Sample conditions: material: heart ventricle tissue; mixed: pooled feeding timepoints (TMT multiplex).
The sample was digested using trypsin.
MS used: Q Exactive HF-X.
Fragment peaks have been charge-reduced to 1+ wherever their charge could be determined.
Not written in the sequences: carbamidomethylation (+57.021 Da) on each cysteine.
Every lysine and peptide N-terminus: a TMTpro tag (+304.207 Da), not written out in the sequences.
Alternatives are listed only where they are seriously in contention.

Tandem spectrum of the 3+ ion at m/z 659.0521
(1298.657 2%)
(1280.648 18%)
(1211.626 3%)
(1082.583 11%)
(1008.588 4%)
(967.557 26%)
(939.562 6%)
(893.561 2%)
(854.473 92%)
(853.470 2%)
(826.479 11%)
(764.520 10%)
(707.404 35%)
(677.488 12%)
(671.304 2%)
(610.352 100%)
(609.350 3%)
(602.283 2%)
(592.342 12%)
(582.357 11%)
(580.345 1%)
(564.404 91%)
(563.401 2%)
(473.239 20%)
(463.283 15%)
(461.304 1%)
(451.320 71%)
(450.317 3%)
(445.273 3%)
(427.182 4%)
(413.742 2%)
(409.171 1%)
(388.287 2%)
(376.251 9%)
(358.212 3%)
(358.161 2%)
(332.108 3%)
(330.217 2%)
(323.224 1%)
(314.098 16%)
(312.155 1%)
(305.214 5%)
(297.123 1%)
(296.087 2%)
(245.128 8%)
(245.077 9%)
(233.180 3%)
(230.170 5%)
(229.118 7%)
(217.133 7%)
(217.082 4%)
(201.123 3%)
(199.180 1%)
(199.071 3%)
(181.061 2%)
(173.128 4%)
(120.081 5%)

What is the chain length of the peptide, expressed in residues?
The peptide is 12 residues long.

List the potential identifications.
ASFPFIDESILK
How sure: 99%
Other candidates: none

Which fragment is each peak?
b3 610.352
b5 854.473
y2 564.404
y1 451.320
b4 707.404
b6 967.557
int. PFID 473.239
b9-H2O 1280.648
int. DES-H2O 314.098
b2 463.283
b3-H2O 592.342
y3 677.488
a3 582.357
b7 1082.583
a5 826.479
y4 764.520
int. DE 245.077
b1 376.251
int. FP 245.128
int. ID 229.118
int. FP-CO 217.133
a6 939.562
cleaved tag 305.214
imm(F) 120.081
y6 1008.588
int. ES 217.082
int. SI-CO 173.128
int. DES 332.108
int. PFI 358.212
b8 1211.626
int. ES-H2O 199.071
int. SI 201.123
b2-H2O 445.273
b9 1298.657
int. IDE 358.161
int. PFIDE 602.283
y5 893.561

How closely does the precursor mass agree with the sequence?
Theoretical m/z 659.0514; mass error +1.1 ppm.

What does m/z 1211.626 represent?
That peak, m/z 1211.626, is b8: the first 8 residues (ASFPFIDE), charge 1+.

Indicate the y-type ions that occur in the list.
y1, y2, y3, y4, y5 and y6.